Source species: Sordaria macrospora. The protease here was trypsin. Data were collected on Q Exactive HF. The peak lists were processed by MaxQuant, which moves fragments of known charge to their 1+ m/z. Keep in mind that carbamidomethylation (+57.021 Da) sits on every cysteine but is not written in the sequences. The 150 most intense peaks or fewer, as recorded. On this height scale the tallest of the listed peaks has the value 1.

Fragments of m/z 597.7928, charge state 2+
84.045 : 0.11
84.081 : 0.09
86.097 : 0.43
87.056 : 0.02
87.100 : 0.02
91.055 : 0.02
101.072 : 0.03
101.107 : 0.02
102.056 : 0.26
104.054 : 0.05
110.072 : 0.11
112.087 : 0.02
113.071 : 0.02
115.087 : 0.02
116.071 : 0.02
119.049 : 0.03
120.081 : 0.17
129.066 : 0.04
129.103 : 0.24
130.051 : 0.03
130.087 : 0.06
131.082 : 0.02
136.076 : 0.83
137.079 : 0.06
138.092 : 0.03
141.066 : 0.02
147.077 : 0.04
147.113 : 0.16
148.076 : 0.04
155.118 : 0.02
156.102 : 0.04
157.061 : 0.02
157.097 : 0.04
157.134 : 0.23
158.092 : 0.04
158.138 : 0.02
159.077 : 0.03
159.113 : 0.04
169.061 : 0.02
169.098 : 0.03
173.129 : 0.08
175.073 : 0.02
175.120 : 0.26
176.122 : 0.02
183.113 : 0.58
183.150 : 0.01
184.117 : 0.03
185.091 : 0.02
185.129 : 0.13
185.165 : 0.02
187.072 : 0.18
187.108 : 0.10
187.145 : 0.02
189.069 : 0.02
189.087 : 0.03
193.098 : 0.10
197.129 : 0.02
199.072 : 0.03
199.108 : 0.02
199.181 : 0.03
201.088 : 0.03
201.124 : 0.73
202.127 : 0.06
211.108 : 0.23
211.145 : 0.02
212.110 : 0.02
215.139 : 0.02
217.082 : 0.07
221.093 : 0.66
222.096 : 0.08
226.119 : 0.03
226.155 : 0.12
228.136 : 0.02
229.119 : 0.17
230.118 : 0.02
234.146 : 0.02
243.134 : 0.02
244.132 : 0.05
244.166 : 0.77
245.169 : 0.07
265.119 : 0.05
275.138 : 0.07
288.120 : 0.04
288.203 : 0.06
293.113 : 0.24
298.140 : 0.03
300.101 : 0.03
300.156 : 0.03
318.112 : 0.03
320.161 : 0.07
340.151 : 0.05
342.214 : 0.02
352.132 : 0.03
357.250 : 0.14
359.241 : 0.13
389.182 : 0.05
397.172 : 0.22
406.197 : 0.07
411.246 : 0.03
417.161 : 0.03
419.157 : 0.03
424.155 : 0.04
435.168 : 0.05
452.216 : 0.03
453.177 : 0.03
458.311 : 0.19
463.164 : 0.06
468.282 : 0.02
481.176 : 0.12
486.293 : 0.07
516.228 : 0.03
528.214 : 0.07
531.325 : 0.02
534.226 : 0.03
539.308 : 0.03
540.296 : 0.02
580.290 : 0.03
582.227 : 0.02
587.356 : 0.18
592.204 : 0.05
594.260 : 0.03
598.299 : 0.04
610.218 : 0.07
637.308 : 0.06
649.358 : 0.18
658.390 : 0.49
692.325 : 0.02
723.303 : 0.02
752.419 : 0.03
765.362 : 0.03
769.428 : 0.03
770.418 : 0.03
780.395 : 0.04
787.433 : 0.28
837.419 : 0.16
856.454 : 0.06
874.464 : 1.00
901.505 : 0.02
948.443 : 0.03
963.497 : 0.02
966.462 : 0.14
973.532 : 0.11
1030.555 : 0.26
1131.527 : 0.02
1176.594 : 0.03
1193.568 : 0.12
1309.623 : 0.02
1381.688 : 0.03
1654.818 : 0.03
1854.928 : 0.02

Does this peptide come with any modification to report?
No reportable modification.

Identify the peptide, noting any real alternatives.
EVEGMYEIPK (confidence 0.99)

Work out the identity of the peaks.
84.045 (Imm-E-H2O); 84.081 (Imm-K-NH3); 86.097 (Imm-L/I); 87.100 (Imm-L/I iso1); 101.107 (Imm-K); 102.056 (a_1); 104.054 (Imm-M); 129.103 (y_1-H2O); 130.087 (y_1-NH3); 136.076 (Imm-Y); 137.079 (Imm-Y iso1); 147.113 (y_1); 201.124 (a_2); 202.127 (a_2 iso1); 211.108 (b_2-H2O); 212.110 (b_2-H2O iso1); 226.155 (y_2-H2O); 229.119 (b_2); 244.166 (y_2); 245.169 (y_2 iso1); 300.101 (int EGM-H2O); 318.112 (int EGM); 340.151 (b_3-H2O); 352.132 (int GMY); 357.250 (y_3); 397.172 (b_4-H2O); 406.197 (int YEI); 424.155 (int MYE); 468.282 (y_4-H2O); 481.176 (int EGMY); 486.293 (y_4); 528.214 (b_5-H2O); 649.358 (y_5); 780.395 (y_6); 837.419 (y_7); 948.443 (y_8-H2O); 966.462 (y_8)